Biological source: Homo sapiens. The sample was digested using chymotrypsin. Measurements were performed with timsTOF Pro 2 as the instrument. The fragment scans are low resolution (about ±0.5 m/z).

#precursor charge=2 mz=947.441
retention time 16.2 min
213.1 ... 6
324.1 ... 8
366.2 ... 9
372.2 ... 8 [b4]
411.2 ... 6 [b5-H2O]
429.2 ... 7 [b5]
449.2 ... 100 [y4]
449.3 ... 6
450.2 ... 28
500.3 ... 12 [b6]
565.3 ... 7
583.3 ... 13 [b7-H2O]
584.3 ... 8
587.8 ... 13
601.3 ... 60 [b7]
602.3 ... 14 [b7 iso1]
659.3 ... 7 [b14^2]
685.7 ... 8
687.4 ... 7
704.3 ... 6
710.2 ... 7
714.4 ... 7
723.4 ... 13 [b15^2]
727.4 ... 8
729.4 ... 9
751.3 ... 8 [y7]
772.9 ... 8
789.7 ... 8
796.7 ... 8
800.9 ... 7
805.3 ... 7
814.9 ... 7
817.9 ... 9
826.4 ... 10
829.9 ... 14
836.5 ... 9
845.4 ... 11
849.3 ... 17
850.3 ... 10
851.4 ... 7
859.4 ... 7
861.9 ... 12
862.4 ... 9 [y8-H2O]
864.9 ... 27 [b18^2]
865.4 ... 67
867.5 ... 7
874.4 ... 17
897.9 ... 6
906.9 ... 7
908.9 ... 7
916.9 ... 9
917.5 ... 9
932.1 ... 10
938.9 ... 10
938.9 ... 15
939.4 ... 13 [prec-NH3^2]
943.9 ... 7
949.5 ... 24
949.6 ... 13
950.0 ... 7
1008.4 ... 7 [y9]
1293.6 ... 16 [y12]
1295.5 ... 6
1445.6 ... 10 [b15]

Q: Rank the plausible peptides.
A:
- TAAQGATPSTKESSQPDAF (prob. 99%)

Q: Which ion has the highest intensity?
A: The ion at m/z 449.2 is y4, corresponding to the last 4 residues (PDAF), charge 1+.

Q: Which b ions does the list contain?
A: b4, b5, b6, b7, b14, b15 and b18.

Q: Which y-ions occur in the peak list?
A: y4, y7, y9 and y12.

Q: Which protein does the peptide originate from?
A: Nuclear pore complex protein Nup214 (NUP214, P35658), residues 1237 to 1255.